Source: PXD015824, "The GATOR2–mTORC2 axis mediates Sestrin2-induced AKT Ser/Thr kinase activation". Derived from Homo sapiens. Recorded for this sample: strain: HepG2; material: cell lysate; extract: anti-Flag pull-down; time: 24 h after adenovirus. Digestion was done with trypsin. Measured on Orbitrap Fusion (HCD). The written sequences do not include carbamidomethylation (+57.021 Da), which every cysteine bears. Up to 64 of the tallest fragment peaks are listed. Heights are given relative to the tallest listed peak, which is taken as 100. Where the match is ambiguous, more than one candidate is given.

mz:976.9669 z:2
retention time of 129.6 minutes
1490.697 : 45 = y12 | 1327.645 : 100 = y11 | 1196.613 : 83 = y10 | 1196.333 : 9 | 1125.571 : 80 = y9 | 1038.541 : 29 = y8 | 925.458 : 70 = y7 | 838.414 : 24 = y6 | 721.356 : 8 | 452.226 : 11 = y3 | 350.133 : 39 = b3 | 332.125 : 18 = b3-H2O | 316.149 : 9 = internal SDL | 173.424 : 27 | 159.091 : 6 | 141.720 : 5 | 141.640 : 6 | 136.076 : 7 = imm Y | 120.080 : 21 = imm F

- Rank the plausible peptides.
  * FSDLYMASLSCLLNYR: 99%

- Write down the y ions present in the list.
  y3, y6, y7, y8, y9, y10, y11 and y12.

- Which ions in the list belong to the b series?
  b3.

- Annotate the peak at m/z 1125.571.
  The identity of the m/z 1125.571 peak is y9: the last 9 residues (SLSCLLNYR), charge 1+.

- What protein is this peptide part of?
  5'-nucleotidase domain-containing protein 2 (NT5DC2, Q9H857), residues 465 to 480.